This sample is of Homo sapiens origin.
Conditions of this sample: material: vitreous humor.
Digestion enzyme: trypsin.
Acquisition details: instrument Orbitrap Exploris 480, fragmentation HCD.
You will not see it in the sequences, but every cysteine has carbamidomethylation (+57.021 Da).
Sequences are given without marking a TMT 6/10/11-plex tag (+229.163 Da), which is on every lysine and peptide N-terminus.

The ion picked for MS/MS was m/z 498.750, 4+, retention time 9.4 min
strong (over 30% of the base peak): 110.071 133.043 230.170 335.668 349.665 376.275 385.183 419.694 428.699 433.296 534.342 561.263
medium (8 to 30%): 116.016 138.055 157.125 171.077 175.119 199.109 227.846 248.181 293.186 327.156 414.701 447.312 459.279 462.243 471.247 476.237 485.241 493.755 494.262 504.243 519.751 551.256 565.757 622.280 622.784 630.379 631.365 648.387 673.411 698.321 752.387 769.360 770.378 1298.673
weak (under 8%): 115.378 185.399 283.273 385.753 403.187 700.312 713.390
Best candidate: CNGHASLCNTNTGK (0.99)
Modifications: only the fixed ones
Cleavages seen: 11 of 13
Species: Homo sapiens
Identified fragments:
* 110.071 = imm H
* 133.043 = imm C(cam)
* 230.170 = intact tag
* 349.665 = b4++
* 376.275 = y1
* 385.183 = b5++
* 419.694 = b6-H2O++
* 428.699 = b6++
* 433.296 = y2
* 476.237 = b7-H2O++
* 485.241 = b7++
* 504.243 = b2
* 534.342 = y3
* 561.263 = b3
* 622.280 = b9++
* 622.784 = b9++ isotope
* 630.379 = y4-H2O
* 631.365 = y4-NH3
* 648.387 = y4
* 698.321 = b4
* 769.360 = b5